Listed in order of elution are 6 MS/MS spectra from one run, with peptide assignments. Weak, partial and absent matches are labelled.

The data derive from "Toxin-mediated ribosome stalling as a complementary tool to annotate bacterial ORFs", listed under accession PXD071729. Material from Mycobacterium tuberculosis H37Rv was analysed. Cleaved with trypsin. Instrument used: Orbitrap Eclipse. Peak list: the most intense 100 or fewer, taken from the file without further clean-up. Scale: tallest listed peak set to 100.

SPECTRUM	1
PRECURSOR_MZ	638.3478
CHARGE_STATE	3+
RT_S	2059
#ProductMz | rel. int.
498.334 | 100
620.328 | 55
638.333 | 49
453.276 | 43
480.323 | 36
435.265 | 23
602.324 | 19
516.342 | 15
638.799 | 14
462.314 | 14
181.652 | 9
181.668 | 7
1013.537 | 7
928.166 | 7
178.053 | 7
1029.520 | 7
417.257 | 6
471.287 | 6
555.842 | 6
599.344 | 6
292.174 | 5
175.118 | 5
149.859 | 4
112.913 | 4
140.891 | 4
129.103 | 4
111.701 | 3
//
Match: unidentified

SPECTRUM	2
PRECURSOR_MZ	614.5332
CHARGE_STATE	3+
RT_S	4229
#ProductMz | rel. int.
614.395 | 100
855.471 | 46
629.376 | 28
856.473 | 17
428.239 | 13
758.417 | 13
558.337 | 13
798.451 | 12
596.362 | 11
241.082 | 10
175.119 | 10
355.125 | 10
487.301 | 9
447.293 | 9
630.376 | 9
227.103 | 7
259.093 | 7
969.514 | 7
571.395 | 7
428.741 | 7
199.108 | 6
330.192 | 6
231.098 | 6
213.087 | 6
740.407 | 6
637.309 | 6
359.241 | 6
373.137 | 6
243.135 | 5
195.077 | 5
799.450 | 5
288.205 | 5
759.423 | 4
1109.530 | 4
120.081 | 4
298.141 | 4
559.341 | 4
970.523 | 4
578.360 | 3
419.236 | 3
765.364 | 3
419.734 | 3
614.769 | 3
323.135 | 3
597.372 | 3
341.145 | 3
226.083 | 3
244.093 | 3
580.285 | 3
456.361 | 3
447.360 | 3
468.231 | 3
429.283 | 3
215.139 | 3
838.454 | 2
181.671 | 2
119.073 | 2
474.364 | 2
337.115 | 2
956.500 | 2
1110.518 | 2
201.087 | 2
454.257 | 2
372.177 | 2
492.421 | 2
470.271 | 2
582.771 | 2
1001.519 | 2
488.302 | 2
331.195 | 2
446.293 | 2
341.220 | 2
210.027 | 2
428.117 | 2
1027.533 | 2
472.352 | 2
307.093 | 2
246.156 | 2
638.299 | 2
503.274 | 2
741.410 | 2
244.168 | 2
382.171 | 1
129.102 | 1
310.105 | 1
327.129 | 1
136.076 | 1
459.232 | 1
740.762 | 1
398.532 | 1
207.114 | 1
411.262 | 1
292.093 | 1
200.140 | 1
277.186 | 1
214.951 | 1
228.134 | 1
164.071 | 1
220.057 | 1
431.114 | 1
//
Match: no peptide assigned

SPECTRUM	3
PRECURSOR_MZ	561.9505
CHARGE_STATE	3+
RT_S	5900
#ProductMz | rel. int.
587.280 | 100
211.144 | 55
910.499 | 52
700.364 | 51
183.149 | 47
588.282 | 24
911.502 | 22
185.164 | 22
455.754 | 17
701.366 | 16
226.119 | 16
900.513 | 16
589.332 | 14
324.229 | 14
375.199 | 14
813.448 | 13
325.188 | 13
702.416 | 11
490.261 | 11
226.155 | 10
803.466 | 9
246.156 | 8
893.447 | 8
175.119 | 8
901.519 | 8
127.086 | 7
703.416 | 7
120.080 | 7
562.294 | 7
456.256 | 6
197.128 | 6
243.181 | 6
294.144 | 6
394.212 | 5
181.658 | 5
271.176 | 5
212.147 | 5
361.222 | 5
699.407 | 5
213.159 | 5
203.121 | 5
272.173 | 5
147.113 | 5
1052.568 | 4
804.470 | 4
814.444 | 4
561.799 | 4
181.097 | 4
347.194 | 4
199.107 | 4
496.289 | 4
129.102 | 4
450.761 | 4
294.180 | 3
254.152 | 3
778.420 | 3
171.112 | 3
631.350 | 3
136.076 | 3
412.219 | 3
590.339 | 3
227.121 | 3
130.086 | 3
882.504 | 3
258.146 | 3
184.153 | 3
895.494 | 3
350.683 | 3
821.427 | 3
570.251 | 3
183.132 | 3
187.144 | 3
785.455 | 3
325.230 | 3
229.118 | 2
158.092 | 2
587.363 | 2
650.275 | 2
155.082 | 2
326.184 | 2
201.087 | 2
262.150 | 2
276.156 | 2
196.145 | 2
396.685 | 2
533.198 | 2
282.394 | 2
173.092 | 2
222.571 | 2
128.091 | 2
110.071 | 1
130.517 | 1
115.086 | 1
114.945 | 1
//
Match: not identified
Some peaks fit a peptide that may have been co-isolated: IVPIIPDEAR/2 at m/z 561.83, with y1 175.119, b2 213.159, y2 246.156, y3 375.199, y5 587.280, y6 700.364, y7 813.448, y8 910.499

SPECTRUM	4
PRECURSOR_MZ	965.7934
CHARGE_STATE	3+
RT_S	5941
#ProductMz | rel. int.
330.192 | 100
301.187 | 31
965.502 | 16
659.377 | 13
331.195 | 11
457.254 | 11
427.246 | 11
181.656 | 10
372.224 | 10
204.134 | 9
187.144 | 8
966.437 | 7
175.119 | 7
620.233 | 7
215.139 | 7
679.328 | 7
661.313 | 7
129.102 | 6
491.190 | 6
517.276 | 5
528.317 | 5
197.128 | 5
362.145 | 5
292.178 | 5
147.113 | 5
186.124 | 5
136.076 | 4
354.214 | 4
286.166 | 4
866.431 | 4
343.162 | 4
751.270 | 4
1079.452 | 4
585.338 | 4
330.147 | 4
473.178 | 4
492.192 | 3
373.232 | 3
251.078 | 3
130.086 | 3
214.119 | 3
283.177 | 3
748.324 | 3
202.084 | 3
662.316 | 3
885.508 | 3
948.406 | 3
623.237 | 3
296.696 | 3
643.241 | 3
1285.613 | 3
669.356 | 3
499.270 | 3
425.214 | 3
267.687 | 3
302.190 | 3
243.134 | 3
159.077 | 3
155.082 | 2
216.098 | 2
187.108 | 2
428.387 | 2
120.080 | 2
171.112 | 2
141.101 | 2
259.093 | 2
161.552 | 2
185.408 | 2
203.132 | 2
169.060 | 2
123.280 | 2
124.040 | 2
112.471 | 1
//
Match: not identified

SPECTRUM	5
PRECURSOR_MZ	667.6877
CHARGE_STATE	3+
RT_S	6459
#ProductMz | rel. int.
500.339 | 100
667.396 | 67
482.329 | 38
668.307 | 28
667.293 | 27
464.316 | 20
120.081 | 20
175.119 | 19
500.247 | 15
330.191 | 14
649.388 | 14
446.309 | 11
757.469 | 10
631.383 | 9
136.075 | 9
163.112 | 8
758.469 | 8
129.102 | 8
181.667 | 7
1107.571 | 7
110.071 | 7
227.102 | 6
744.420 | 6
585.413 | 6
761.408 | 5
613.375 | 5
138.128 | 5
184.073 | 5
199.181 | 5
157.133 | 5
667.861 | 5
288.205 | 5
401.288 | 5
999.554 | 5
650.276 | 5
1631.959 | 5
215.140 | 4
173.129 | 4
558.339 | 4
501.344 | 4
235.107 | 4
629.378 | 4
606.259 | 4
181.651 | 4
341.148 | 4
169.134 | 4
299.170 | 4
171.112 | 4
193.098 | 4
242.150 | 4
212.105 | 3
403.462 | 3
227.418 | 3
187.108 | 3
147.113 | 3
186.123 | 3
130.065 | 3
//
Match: no peptide assigned

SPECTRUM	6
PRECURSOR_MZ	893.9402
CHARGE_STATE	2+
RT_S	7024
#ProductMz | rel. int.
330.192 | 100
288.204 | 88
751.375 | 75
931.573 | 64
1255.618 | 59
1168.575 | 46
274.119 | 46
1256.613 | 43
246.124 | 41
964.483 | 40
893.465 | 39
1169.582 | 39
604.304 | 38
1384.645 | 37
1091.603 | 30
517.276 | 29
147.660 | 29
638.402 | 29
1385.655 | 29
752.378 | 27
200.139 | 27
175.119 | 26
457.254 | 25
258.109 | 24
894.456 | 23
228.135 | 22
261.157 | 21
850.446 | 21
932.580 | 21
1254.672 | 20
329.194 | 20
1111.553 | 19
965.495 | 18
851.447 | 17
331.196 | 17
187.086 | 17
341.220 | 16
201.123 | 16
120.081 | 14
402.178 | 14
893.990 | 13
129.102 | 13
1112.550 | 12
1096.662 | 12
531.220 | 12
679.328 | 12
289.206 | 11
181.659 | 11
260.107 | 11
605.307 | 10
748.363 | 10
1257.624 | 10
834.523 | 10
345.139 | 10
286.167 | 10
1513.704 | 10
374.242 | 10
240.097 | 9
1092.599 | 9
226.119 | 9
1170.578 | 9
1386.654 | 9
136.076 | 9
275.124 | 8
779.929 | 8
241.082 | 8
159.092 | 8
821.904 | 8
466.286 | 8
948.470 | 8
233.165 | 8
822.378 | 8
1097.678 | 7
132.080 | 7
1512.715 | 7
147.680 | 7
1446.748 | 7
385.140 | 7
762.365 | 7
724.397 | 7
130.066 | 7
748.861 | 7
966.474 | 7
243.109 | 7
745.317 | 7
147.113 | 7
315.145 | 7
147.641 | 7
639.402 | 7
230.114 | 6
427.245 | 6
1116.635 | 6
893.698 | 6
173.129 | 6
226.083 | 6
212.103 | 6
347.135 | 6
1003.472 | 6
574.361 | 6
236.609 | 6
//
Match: MQSWYC[+57.0215]PPVPVLPGR
Probability: 95%
Share of listed intensity explained: 15%; Bond coverage: 9 of 14; Protein match: L-cysteine:1D-myo-inositol 2-amino-2-deoxy-alpha-D-glucopyranoside ligase (mshC, P9WJM9); Position in protein: 1-15
Labelled peaks:
- 931.573: y9
- 1091.603: y10
- 638.402: y6
- 175.119: y1
- 932.580: y9 M+1
- 1254.672: y11
- 329.194: y3
- 260.107: b2
- 834.523: y8
- 1092.599: y10 M+1
- 136.076: imm Y
- 159.092: imm W
- 466.286: y9^2+
- 639.402: y6 M+1
- 347.135: b3
Likely also present: NLLSQNADKVETVINK/2 at m/z 893.49, with y1 147.113, b2 228.135, y2 261.157, b3 341.220, y3 374.242, y5 574.361, y10 1116.635